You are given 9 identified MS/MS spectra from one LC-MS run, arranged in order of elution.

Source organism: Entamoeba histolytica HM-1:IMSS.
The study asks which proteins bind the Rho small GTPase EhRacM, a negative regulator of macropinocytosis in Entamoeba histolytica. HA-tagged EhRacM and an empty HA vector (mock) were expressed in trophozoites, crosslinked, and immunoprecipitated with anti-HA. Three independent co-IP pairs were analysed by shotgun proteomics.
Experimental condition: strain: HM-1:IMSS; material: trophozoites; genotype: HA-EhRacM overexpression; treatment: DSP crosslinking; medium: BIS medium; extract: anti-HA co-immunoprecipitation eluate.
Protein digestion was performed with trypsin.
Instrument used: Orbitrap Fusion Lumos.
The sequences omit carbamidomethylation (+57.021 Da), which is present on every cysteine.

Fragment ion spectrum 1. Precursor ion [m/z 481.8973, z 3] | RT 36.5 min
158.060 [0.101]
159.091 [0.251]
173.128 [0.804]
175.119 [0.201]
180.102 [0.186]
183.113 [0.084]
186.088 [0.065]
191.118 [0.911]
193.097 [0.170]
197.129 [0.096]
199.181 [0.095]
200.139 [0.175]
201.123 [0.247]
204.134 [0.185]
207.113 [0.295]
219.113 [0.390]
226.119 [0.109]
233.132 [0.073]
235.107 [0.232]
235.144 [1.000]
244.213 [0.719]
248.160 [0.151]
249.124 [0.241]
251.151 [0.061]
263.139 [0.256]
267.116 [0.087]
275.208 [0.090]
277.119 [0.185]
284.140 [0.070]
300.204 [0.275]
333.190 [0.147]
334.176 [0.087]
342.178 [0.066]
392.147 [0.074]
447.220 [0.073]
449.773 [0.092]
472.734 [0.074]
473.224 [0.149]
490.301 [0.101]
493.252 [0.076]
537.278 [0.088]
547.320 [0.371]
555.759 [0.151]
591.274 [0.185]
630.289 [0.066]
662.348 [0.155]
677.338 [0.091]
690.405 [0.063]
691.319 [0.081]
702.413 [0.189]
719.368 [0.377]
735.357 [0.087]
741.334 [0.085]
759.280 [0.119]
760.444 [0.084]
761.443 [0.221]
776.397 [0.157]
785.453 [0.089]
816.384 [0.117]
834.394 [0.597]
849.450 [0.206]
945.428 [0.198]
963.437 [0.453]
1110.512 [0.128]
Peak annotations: 235.144 (a2), 834.394 (y8), 963.437 (y9), 719.368 (y7), 547.320 (y5), 263.139 (b2), 945.428 (y9-H2O), 591.274 (y11^2), 662.348 (y6), 555.759 (y10^2), 1110.512 (y10), 816.384 (y8-H2O), 490.301 (y4), 275.208 (y2), 334.176 (b3), 392.147 (int(FED))
First choice: VYAFEDGDGTNKK
ID confidence: 99%
Theoretical neutral mass: 1442.6678 Da; Share of listed intensity explained: 33%; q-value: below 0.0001; Neutral mass: 1442.670 Da

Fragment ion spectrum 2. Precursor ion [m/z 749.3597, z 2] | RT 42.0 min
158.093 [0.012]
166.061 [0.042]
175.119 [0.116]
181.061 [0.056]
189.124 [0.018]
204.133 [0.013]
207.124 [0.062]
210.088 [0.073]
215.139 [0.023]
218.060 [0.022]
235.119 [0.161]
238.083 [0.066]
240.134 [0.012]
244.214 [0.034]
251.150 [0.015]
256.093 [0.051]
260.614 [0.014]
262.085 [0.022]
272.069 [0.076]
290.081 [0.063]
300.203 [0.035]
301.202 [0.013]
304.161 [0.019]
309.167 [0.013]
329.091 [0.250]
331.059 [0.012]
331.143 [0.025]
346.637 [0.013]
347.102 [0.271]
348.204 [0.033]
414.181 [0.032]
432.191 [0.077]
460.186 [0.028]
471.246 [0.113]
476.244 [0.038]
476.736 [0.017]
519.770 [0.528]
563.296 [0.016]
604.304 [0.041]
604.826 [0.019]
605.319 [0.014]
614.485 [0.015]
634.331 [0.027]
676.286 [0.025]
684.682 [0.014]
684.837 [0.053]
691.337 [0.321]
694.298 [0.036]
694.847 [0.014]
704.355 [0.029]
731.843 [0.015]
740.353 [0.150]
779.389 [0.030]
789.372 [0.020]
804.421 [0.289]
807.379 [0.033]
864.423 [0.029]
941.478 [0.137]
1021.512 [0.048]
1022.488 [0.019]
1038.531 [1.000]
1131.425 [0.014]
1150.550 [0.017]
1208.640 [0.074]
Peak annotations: 1038.531 (y9), 519.770 (y9^2), 691.337 (y6), 804.421 (y7), 347.102 (b3), 329.091 (b3-H2O), 235.119 (int(PH)), 740.353 (parent-H2O^2), 941.478 (y8), 175.119 (y1), 471.246 (y8^2), 432.191 (a4), 272.069 (b2-H2O), 1208.640 (y11), 290.081 (b2), 207.124 (int(PH-CO)), 684.837 (y12^2), 1021.512 (y9-NH3), 604.304 (y5), 476.244 (y4), 694.298 (b6), 348.204 (int(LPH)), 807.379 (b7), 779.389 (a7), 460.186 (b4), 634.331 (int(PHISQA)), 676.286 (b6-H2O), 331.143 (int(CGL)), 218.060 (int(CG)), 262.085 (a2), 789.372 (b7-H2O), 304.161 (y2), 604.826 (y11^2), 563.296 (int(PHISQ)), 251.150 (int(HI)), 158.093 (y1-NH3)
First choice: ECGLPHISQATER
ID confidence: 99%
Theoretical neutral mass: 1496.7042 Da; Share of listed intensity explained: 86%; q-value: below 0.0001; Neutral mass: 1496.705 Da

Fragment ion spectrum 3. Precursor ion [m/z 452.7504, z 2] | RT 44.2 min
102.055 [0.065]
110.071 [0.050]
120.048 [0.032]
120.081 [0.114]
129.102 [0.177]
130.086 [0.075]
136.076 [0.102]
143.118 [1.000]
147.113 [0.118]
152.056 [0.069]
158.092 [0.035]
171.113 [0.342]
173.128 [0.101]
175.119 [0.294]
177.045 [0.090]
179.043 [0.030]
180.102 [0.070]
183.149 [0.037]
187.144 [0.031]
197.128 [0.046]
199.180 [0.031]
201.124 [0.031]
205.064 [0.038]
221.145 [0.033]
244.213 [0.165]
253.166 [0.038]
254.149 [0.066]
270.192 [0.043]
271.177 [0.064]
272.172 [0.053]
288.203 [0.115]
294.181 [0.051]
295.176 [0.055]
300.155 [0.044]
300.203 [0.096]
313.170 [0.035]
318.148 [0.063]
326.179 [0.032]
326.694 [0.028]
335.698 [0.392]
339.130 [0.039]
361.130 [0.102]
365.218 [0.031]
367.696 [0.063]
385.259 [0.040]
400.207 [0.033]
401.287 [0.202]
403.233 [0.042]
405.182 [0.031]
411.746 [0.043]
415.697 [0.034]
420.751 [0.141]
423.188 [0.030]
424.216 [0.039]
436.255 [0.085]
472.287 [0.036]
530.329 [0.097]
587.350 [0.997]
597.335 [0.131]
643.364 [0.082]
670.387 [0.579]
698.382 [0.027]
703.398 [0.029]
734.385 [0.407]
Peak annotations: 143.118 (a2), 587.350 (y5), 670.387 (y6-CH4SO), 734.385 (y6), 335.698 (y6-CH4SO^2), 171.113 (b2), 175.119 (y1), 401.287 (y3), 420.751 (parent-CH4SO^2), 288.203 (y2), 530.329 (y4), 254.149 (b3-CH4SO), 102.055 (immonium E), 271.177 (y2-NH3), 318.148 (b3), 367.696 (y6^2), 294.181 (y5^2), 300.155 (int(GEI)), 270.192 (y2-H2O), 205.064 (int(M[Oxidation]G)), 158.092 (y1-NH3)
First choice: GLM[Oxidation]GEIIR
ID confidence: 99%
Theoretical neutral mass: 903.4848 Da; Share of listed intensity explained: 66%; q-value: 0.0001; From protein: H(+)-transporting two-sector ATPase (EHI_043010, A0A8U0WNY3); Neutral mass: 903.486 Da

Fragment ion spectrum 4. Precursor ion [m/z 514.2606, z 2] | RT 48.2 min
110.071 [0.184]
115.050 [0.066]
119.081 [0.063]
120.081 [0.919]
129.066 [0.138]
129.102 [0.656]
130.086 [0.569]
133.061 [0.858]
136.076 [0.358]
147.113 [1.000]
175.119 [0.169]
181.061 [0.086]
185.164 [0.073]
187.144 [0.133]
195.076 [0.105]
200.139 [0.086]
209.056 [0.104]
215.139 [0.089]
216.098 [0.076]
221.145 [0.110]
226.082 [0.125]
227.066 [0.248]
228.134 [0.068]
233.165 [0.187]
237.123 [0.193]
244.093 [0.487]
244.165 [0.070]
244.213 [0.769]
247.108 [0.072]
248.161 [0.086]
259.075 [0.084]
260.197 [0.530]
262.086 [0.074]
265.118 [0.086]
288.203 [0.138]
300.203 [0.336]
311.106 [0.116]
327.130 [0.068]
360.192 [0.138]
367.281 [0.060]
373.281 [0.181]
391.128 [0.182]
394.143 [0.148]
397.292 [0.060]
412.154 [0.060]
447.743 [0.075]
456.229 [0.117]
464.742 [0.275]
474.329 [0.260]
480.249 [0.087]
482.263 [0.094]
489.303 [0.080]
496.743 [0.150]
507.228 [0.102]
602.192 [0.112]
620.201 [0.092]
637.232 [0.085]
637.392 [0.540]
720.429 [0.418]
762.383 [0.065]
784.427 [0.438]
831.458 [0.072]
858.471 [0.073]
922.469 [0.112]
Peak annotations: 147.113 (y1), 129.102 (y1-H2O), 130.086 (y1-NH3), 637.392 (y5), 260.197 (y2), 244.093 (b2), 784.427 (y6), 720.429 (y6-CH4SO), 136.076 (immonium Y), 474.329 (y4), 227.066 (b2-NH3), 391.128 (b3), 373.281 (y3), 394.143 (int(M[Oxidation]YT-H2O)), 226.082 (b2-H2O), 482.263 (parent-CH4SO^2), 637.232 (b5-H2O), 216.098 (a2), 447.743 (y7-H2O^2), 327.130 (b3-CH4SO), 412.154 (int(M[Oxidation]YT))
First choice: DQM[Oxidation]YTILK
ID confidence: 99%
Theoretical neutral mass: 1026.5056 Da; Share of listed intensity explained: 48%; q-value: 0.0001; From protein: RNA helicase (EHI_093900, C4LYI1); Neutral mass: 1026.507 Da

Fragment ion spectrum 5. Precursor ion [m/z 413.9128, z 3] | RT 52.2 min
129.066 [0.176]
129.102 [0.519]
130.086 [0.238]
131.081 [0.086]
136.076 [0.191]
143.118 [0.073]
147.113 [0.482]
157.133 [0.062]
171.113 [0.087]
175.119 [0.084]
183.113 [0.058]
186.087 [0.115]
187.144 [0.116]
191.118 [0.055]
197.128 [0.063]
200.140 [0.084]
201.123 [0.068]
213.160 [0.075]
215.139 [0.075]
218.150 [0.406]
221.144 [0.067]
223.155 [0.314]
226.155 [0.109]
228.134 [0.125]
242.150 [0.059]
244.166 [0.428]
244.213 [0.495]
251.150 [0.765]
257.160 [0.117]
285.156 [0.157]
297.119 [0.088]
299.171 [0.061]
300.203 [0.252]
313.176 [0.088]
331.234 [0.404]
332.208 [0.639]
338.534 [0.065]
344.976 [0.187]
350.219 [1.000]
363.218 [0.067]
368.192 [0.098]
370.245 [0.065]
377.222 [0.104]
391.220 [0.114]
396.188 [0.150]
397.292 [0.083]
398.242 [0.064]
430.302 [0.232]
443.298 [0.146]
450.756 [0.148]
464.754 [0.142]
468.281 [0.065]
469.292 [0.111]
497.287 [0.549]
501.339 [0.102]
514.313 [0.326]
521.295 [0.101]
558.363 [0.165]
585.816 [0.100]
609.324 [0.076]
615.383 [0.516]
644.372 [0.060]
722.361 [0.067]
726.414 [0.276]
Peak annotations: 350.219 (b3), 251.150 (b2), 332.208 (b3-H2O), 497.287 (b4), 129.102 (y1-H2O), 615.383 (y7), 147.113 (y1), 218.150 (y2), 331.234 (y3), 223.155 (a2), 726.414 (y8-NH3), 130.086 (y1-NH3), 430.302 (y4), 129.066 (int(GA)), 558.363 (y6), 285.156 (int(GGAV)), 228.134 (int(GAV)), 186.087 (int(QG)), 469.292 (a4), 501.339 (y5), 313.176 (b5^2), 171.113 (int(AV)), 200.140 (y2-H2O), 213.160 (int(LV)), 143.118 (int(AV-CO)), 201.123 (y2-NH3), 722.361 (b7-NH3)
First choice: HLVFQGGAVLAK
ID confidence: 99%
Theoretical neutral mass: 1238.7135 Da; Share of listed intensity explained: 63%; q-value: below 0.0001; From protein: Actin-related protein 2 (EHI_111050, C4M5I6); Neutral mass: 1238.717 Da

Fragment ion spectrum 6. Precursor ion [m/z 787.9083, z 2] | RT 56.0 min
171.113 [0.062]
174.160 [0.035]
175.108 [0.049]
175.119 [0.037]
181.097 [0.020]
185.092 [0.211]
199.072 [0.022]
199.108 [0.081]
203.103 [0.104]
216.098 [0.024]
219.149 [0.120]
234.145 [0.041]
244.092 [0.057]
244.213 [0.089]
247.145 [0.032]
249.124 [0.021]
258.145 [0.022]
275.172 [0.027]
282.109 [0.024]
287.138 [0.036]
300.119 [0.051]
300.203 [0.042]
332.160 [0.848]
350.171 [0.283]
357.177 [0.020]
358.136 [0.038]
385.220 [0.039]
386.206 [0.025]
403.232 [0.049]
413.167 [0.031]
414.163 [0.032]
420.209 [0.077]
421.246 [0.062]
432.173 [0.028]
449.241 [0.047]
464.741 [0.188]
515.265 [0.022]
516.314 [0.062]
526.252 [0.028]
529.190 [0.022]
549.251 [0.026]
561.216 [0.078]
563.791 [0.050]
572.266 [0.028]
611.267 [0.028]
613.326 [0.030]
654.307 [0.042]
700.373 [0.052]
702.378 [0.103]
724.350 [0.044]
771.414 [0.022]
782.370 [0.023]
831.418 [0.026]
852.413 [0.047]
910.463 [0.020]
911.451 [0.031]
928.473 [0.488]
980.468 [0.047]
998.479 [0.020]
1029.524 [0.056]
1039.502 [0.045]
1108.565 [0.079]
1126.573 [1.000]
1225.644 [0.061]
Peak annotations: 1126.573 (y10), 332.160 (b3-H2O), 928.473 (y8), 350.171 (b3), 185.092 (b2-H2O), 464.741 (y8^2), 219.149 (int(FV-CO)), 203.103 (b2), 702.378 (y6), 199.108 (int(PT)), 1108.565 (y10-H2O), 171.113 (int(PT-CO)), 516.314 (y4), 421.246 (a4), 1225.644 (y11), 1029.524 (y9), 563.791 (y10^2), 175.108 (a2), 403.232 (y3), 449.241 (b4), 654.307 (int(PEGELQ)), 385.220 (y3-H2O), 247.145 (int(FV)), 413.167 (int(PEGE)), 911.451 (y8-NH3), 613.326 (y11^2), 526.252 (int(PEGEL)), 611.267 (int(PTPEGE)), 275.172 (y2), 831.418 (y7), 386.206 (y3-NH3), 515.265 (y9^2), 258.145 (y2-NH3), 249.124 (int(TF)), 910.463 (y8-H2O), 181.097 (int(PT-H2O))
First choice: TTFVPTPEGELQQK
ID confidence: 99%
Theoretical neutral mass: 1573.7988 Da; Share of listed intensity explained: 80%; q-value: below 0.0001; From protein: RuvB-like helicase (EHI_091070, C4M7P4); Neutral mass: 1573.802 Da

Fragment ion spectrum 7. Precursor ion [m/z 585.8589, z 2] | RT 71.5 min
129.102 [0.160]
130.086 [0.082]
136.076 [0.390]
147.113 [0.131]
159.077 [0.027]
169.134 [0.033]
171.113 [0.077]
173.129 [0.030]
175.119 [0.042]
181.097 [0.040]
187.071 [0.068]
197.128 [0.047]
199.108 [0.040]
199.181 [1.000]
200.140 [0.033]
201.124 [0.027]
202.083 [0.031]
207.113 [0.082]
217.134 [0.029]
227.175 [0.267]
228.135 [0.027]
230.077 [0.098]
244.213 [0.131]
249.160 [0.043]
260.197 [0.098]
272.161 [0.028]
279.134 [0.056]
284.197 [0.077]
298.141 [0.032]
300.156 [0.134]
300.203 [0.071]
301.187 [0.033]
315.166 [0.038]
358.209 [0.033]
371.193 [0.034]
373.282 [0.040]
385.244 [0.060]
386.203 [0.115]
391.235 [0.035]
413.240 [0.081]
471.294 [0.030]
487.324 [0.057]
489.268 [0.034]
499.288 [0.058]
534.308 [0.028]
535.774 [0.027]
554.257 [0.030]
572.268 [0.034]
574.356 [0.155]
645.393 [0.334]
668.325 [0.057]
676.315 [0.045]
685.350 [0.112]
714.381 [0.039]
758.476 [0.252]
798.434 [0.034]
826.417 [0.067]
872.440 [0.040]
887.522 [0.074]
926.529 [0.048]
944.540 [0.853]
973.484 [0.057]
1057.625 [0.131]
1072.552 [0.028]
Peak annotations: 199.181 (a2), 944.540 (y9), 645.393 (y6), 227.175 (b2), 758.476 (y7), 129.102 (y1-H2O), 574.356 (y5), 300.156 (int(LGE)), 1057.625 (y10), 147.113 (y1), 386.203 (int(IASN)), 260.197 (y2), 130.086 (y1-NH3), 413.240 (b4), 171.113 (int(LG)), 284.197 (b3), 887.522 (y8), 187.071 (int(GE)), 385.244 (a4), 487.324 (y4), 926.529 (y9-H2O), 373.282 (y3), 315.166 (int(SNI)), 798.434 (b8), 371.193 (int(GEIA)), 200.140 (int(NI-CO)), 202.083 (int(SN)), 272.161 (int(IAS)), 159.077 (int(AS)), 228.135 (int(NI))
First choice: LLGEIASNILK
ID confidence: 99%
Theoretical neutral mass: 1169.7020 Da; Share of listed intensity explained: 70%; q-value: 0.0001; From protein: Cleavage and polyadenylation specificity factor 73 kDa subunit, putative (EHI_136170, C4M297); Neutral mass: 1169.703 Da

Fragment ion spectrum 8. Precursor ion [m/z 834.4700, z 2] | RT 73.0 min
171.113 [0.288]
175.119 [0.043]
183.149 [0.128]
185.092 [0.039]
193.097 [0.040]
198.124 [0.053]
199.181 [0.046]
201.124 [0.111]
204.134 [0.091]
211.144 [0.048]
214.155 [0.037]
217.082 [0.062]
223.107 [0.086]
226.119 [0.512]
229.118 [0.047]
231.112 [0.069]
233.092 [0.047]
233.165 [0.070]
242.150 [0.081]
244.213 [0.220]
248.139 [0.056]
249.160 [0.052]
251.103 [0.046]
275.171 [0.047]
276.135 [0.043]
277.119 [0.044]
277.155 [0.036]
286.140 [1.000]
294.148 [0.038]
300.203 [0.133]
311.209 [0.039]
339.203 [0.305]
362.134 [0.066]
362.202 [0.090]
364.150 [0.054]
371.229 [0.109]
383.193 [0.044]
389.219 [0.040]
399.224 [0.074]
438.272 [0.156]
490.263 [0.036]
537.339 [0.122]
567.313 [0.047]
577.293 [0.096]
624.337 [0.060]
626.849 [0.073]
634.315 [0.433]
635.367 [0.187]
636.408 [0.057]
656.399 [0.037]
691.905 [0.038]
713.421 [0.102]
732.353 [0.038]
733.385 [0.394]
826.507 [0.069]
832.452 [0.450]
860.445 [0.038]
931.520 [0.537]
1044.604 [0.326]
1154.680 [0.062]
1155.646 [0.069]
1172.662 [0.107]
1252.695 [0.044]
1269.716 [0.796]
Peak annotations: 286.140 (b3), 1269.716 (y13), 931.520 (y10), 226.119 (int(PQ)), 832.452 (y9), 634.315 (y7), 733.385 (y8), 1044.604 (y11), 339.203 (int(LPQ)), 171.113 (b2), 635.367 (y13^2), 438.272 (int(PQIV)), 183.149 (int(LP-CO)), 537.339 (int(PQIVV)), 201.124 (int(ID-CO)), 371.229 (a4), 1172.662 (y12), 577.293 (y6), 204.134 (y2), 362.202 (y4), 242.150 (int(QI)), 399.224 (b4), 626.849 (y13-NH3^2), 1155.646 (y12-NH3), 624.337 (b6), 636.408 (int(PQIVVV)), 198.124 (int(PQ-CO)), 211.144 (int(LP)), 229.118 (int(ID)), 275.171 (y3), 1252.695 (y13-NH3), 691.905 (y14^2), 214.155 (int(QI-CO)), 490.263 (y5)
First choice: GIDLPQIVVVGSQSAGK
ID confidence: 99%
Theoretical neutral mass: 1666.9254 Da; Share of listed intensity explained: 79%; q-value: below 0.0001; From protein: Dynamin-1-like protein, putative (EHI_013180, C4LX84); Neutral mass: 1666.925 Da

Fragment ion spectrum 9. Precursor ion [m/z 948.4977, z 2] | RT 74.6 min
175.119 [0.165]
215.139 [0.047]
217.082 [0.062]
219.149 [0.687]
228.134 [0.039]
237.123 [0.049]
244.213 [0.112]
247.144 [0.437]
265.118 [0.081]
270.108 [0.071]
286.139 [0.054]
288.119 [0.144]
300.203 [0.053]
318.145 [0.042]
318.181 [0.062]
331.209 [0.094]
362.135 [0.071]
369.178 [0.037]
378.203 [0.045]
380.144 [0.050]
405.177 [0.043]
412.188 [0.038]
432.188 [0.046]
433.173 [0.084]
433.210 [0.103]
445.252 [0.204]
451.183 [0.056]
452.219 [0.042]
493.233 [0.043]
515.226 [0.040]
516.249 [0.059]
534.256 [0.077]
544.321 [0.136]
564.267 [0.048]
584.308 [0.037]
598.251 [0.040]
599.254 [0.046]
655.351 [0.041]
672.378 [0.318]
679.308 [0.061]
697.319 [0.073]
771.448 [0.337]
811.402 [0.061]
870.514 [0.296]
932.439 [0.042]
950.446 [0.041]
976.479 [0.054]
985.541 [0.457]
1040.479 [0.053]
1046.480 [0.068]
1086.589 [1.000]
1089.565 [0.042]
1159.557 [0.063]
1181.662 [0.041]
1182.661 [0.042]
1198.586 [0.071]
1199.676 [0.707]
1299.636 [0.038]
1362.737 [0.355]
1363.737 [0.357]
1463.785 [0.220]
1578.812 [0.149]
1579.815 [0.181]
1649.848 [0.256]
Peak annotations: 1086.589 (y10), 1199.676 (y11), 219.149 (a2), 985.541 (y9), 247.144 (b2), 1363.737 (y12 isotope), 1362.737 (y12), 771.448 (y7), 672.378 (y6), 870.514 (y8), 1649.848 (y15), 1463.785 (y13), 445.252 (y4), 1579.815 (y14 isotope), 175.119 (y1), 1578.812 (y14), 288.119 (int(ADT)), 544.321 (y5), 433.210 (b4), 331.209 (y3), 265.118 (int(TY)), 534.256 (b5), 697.319 (b6), 270.108 (int(ADT-H2O)), 362.135 (int(DTY-H2O)), 318.181 (b3), 217.082 (int(DT)), 679.308 (b6-H2O), 516.249 (b5-H2O), 451.183 (int(ADTY)), 286.139 (int(VAD)), 380.144 (int(DTY)), 237.123 (int(TY-CO)), 215.139 (int(LT)), 378.203 (int(TYL)), 1182.661 (y11-H2O isotope), 1181.662 (y11-H2O), 655.351 (y6-NH3), 228.134 (int(VQ))
First choice: FVADTYLTDVVQVNGVR
ID confidence: 99%
Theoretical neutral mass: 1894.9789 Da; Share of listed intensity explained: 86%; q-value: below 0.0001; From protein: Purine nucleoside phosphorylase, putative (EHI_130930, C4LXG1); Neutral mass: 1894.981 Da
Probably co-isolated: AEDKPIDYNIPGYNTINDLVM[Oxidation]GM[Oxidation]TK, 3+, precursor 948.79. Ions: 452.219 (y4), 599.254 (y5), 811.402 (y7), 932.439 (b8), 1040.479 (y9), 1046.480 (b9), 1159.557 (b10)